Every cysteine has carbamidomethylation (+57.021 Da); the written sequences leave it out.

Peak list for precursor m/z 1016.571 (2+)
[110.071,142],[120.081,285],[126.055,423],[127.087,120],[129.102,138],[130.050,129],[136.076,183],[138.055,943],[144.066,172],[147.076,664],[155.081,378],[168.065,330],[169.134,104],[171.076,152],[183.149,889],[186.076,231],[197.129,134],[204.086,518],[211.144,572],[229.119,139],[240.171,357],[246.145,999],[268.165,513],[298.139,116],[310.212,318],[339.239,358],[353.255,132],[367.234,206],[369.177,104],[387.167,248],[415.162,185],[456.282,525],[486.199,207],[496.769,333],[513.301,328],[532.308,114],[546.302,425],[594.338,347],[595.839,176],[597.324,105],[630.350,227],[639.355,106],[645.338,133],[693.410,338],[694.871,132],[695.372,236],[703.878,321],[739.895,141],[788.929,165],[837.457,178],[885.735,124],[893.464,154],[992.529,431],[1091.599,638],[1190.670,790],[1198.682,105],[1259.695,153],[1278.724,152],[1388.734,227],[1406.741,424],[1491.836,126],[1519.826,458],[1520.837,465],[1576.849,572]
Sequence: VPFIHVGNQVVSELGPIVQ
ID confidence: 0.90
Modifications: none
Share of listed intensity explained: 69%
Neutral mass: 2031.127 Da
Order not shown by the fragments: V1-P2, F3-H5, G7-Q9
Fragment matches: 110.07 = imm(H), 120.08 = imm(F), 127.09 = int GP-CO, 130.05 = y1-NH3, 147.08 = y1, 155.08 = int GP, 169.13 = a2, 183.15 = int PI-CO, 197.13 = b2, 211.14 = int PI, 229.12 = y2-NH3, 246.15 = y2, 268.17 = int LGP, 310.21 = int PIV, 367.23 = int GPIV, 456.28 = y4, 496.77 = b9++, 513.30 = y5, 546.30 = b10++, 594.34 = b5, 595.84 = b11++, 630.35 = b12-H2O++, 639.36 = b12++, 693.41 = b6, 694.87 = b13-H2O++, 703.88 = b13++, 788.93 = b15++, 837.46 = b16++, 992.53 = b9, 1091.60 = b10, 1190.67 = b11, 1259.70 = b12-H2O, 1388.73 = b13-H2O, 1406.74 = b13, 1491.84 = a14, 1519.83 = b14, 1520.84 = b14 13C, 1576.85 = b15

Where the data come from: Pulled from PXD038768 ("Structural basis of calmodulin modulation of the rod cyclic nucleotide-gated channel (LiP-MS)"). Sample organism: Bos taurus. Sample conditions: material: rod outer segment membranes. Proteolytic enzyme: trypsin. Acquisition: HCD on Orbitrap Exploris 480.